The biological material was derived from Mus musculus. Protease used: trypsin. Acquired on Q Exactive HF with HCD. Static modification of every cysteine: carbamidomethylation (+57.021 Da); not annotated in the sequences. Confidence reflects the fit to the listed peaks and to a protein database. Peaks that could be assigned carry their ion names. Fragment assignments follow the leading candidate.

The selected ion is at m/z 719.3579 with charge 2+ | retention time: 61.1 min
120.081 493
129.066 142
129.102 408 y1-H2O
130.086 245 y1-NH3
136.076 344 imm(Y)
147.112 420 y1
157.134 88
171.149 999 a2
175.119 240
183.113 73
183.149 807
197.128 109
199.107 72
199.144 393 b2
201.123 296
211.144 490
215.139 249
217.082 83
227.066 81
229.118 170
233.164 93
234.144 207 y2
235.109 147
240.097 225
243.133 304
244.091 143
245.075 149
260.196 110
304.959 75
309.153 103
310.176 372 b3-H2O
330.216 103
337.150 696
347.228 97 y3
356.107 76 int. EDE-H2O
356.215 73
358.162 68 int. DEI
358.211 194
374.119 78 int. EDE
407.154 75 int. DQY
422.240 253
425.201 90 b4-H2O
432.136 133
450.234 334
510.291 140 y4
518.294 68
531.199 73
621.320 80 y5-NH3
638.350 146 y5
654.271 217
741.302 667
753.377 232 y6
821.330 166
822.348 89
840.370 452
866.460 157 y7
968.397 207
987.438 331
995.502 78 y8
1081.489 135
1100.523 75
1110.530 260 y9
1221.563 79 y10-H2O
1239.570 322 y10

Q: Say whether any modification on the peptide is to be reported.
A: Negative.

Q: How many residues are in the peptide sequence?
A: Its length is 12 residues.

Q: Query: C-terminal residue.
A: Lysine (K)

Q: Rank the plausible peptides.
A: VVEDEIDQYLSK, probability 99%

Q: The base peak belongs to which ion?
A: The ion at m/z 171.149 is a2, corresponding to the first 2 residues (VV), charge 1+, minus CO.

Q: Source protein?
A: Nuclear protein localization protein 4 homolog (Nploc4, P60670), residues 105 to 116.

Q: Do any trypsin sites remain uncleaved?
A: There are none.

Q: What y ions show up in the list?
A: y1, y2, y3, y4, y5, y6, y7, y8, y9 and y10.